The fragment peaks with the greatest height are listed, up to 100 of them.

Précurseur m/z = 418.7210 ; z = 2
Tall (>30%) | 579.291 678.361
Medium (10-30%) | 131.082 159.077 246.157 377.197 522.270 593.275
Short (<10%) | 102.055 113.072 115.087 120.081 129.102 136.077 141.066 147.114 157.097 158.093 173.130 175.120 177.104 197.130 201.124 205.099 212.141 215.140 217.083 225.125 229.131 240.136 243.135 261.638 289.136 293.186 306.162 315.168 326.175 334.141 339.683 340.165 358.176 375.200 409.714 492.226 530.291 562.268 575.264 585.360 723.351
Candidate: GTVGFEAR, probability 0.99
Mods: none
Error: +10.3 ppm
Matched intensity: 76%
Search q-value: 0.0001
Protein match: Peptidase, M24 family (DVU_0296, Q72FB8)
Residues: 103-110
Neutral mass: 835.427 Da
Order taken from the database: G1-T2
Peaks accounted for: y1 at 175.120, y2 at 246.157, y3 at 375.200, y4 at 522.270, y4²⁺ at 261.638, y5 at 579.291, y6 at 678.361, y6²⁺ at 339.683, b2 at 159.077, b4 at 315.168, y1-NH3 at 158.093, y2-NH3 at 229.131, y3-NH3 at 358.176, y5-NH3 at 562.268, b2-H2O at 141.066, b3-H2O at 240.136, a2 at 131.082, prec-H2O²⁺ at 409.714, internal VG-CO at 129.102, internal VG at 157.097, internal TV-CO at 173.130, internal GF-CO at 177.104, internal TV at 201.124, internal GF at 205.099, internal GFE at 334.141, E immonium at 102.055, F immonium at 120.081

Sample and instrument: Species listed for the study: Nitratidesulfovibrio vulgaris str. Hildenborough and Methanococcus maripaludis S2. Conditions of this sample: material: whole cells; medium: CCMA medium, anaerobic, 37 °C; time: stationary phase. The proteins underwent trypsin digestion. Acquired on Orbitrap Exploris 480 with HCD.